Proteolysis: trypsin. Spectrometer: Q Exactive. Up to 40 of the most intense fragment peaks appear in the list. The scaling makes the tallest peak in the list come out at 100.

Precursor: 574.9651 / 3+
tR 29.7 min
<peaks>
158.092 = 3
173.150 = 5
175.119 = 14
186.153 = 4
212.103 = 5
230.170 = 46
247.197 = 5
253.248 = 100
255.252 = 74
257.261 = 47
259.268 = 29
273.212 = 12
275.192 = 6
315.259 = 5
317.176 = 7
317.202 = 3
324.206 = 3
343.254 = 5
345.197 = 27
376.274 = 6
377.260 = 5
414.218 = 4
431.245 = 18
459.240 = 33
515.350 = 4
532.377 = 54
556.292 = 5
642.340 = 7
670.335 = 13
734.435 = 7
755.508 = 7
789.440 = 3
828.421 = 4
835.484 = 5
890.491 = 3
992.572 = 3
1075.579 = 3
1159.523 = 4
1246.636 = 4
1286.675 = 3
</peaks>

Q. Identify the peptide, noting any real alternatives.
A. [TMT6plex]-DNPNW[Dioxidation]TSDK[TMT6plex]R
P(correct): 90%

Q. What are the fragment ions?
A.
mz,ion
158.092,y_1-NH3+
175.119,y_1+
230.170,tag ion
317.202,a_1+
324.206,y_3++
345.197,b_1+
431.245,a_2+
459.240,b_2+
515.350,y_2-NH3+
532.377,y_2+
556.292,b_3+
642.340,a_4+
670.335,b_4+
734.435,y_4+
835.484,y_5+
1246.636,y_8-H2O+

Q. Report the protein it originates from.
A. Seed linoleate 9S-lipoxygenase-3 (LOX1.3, P09918, Pisum sativum), residues 791 to 800 (shared; other genes: 2).